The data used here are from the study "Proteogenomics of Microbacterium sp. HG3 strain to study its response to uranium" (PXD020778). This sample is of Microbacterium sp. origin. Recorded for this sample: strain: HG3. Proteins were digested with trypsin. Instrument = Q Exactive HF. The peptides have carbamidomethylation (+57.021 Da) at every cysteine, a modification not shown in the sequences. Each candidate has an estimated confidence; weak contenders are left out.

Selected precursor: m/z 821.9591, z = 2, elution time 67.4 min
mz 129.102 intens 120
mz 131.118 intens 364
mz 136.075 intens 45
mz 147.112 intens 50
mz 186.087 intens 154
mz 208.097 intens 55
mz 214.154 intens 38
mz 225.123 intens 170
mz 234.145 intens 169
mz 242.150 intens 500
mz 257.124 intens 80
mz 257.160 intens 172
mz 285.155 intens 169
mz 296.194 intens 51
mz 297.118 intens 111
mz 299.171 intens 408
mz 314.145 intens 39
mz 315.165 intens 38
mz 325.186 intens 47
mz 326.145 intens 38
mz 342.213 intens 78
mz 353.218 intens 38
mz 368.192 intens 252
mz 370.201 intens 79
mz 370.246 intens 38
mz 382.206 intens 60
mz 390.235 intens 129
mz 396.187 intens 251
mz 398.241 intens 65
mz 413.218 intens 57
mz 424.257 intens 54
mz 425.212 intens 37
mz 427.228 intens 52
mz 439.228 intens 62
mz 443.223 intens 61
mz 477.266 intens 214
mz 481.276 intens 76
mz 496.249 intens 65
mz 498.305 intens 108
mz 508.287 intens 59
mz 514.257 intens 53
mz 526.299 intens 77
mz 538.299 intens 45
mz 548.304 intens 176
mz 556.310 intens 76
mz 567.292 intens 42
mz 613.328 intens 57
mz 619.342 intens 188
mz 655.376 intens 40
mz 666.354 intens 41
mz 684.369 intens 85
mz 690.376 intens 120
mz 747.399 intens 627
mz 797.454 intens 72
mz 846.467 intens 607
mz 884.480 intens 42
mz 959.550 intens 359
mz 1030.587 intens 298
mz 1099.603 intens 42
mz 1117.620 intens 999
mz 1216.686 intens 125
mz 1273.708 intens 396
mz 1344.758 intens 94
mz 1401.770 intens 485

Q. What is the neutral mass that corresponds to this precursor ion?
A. Neutral mass = 2 × (m/z − 1.00728) = 1641.904 Da.

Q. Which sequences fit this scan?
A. LQGAGVSAIVGAAASGVSK
Certainty: confident
Other candidates: none

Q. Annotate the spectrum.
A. {"y1": 147.112, "y2": 234.145, "y4": 390.235, "y5": 477.266, "y6": 548.304, "y7": 619.342, "y8": 690.376, "y9": 747.399, "y10": 846.467, "y11": 959.550, "y12": 1030.587, "y13": 1117.620, "y14": 1216.686, "y15": 1273.708, "y16": 1344.758, "y17": 1401.770, "b2": 242.150, "b3": 299.171, "b5": 427.228, "b6": 526.299, "b7": 613.328, "b8": 684.369, "b9": 797.454, "y1-H2O": 129.102, "y13-H2O": 1099.603, "b2-NH3": 225.123, "b6-H2O": 508.287, "b8-H2O": 666.354, "a2": 214.154, "a6": 498.305, "internal QG": 186.087, "internal QGA": 257.124, "internal GAGV": 285.155, "internal QGAG": 314.145, "internal AGVS": 315.165}